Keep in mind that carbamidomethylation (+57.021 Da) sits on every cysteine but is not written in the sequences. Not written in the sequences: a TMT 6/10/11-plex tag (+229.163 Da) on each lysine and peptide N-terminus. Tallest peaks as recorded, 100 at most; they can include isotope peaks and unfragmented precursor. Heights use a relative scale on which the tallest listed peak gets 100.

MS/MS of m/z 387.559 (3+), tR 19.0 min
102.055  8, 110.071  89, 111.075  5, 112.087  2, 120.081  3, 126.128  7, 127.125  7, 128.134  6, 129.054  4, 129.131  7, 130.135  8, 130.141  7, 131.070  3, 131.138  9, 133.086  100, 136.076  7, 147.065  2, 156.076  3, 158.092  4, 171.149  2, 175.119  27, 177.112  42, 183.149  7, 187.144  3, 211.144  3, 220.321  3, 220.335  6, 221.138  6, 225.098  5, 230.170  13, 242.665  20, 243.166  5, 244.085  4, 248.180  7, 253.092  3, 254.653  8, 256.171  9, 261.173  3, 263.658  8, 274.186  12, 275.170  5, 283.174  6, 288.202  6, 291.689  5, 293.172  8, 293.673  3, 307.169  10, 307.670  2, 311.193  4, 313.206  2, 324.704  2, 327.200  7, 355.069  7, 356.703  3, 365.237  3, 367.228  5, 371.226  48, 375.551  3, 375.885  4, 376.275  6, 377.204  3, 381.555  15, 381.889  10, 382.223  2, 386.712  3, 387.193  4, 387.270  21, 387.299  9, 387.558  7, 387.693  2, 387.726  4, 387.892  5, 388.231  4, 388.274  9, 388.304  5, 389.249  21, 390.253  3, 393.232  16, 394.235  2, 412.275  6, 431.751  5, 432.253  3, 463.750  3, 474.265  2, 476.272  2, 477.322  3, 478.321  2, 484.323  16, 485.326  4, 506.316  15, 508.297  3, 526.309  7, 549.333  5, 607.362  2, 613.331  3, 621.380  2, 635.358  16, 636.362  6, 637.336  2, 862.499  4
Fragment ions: {"175.119": "y1+", "288.202": "y2+", "389.249": "y3+", "526.309": "y4+", "263.658": "y4++", "393.232": "b1+", "506.316": "b2+", "635.358": "b3+", "158.092": "y1-NH3+", "508.297": "y4-H2O+", "254.653": "y4-H2O++", "637.336": "y5-H2O+", "365.237": "a1+", "607.362": "a3+", "381.555": "precursor-H2O+++", "387.558": "precursor+++", "102.055": "immonium E", "110.071": "immonium H", "112.087": "immonium R-NH3", "136.076": "immonium Y", "230.170": "whole tag", "126.128": "tag reporter", "127.125": "tag reporter", "128.134": "tag reporter", "129.131": "tag reporter", "130.135": "tag reporter", "130.141": "tag reporter", "131.138": "tag reporter", "111.075": "immonium H isotope", "381.889": "precursor-H2O+++ isotope", "382.223": "precursor-H2O+++ 2nd isotope", "387.892": "precursor+++ isotope", "390.253": "y3+ isotope", "394.235": "b1+ isotope", "636.362": "b3+ isotope"}
Shortlist:
1. YLEHTLR (0.99)
Modifications: only the fixed ones
Formula: C50[13C]4H86N13[15N]O14
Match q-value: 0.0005
From protein: Adenylosuccinate synthetase (purA, A0ABX6NJT5)
Position in protein: 402-408
Organism: Oceanidesulfovibrio marinus
Precursor neutral mass: 1159.655 Da
Probably co-isolated: M(ox)VHVVDHPLVR [z=4] - y2+ 274.186, y3+ 387.270, b2+ 476.272, y4+ 484.323, b3+ 613.331, y5+ 621.380

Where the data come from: The sample was prepared from Oceanidesulfovibrio marinus. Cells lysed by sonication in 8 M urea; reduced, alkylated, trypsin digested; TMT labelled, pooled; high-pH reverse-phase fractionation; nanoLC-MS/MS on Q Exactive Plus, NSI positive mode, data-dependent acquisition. Conditions of this sample: run type: fraction series; strain: CS1; material: cells. Cleaved with trypsin. Spectra from Q Exactive Plus, fragmentation method HCD.